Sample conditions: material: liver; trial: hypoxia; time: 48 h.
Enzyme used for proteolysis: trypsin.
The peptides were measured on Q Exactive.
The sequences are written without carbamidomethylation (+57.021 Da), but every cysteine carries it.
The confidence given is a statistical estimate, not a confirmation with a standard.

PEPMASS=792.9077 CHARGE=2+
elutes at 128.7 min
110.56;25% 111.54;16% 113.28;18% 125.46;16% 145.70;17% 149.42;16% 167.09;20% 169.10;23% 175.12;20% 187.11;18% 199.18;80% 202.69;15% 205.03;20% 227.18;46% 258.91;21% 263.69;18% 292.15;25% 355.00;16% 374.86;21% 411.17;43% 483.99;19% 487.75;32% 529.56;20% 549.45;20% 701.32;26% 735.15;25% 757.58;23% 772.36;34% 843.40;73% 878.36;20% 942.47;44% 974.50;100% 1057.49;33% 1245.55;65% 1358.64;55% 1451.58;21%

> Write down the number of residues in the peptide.
The peptide is 14 residues long.

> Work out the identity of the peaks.
175.12: y(1), 701.32: y(5), 772.36: y(6), 843.40: y(7), 942.47: y(8), 1057.49: y(9), 1245.55: y(11), 1358.64: y(12), 227.18: b(2), 199.18: a(2)

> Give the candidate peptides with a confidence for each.
1. IIIGMDVAASEFYR: 0.99